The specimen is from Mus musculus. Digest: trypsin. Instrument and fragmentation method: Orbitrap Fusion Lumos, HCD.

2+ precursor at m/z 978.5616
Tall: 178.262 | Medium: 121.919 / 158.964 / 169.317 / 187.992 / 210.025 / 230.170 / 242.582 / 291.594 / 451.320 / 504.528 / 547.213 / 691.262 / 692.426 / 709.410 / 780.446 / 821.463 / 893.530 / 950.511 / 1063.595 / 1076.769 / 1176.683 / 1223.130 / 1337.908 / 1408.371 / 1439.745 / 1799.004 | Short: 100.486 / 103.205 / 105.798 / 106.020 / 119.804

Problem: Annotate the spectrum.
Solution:
451.320	y1 +K(+304.21)
709.410	y3 +EE
780.446	y4 +A
893.530	y5 +L
692.426	b4
821.463	b5 +E
950.511	b6 +E
1063.595	b7 +L
1176.683	b8 +L

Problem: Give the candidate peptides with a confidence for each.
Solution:
  TSK(+304.21)AEELLAEEK(+304.21)	0.99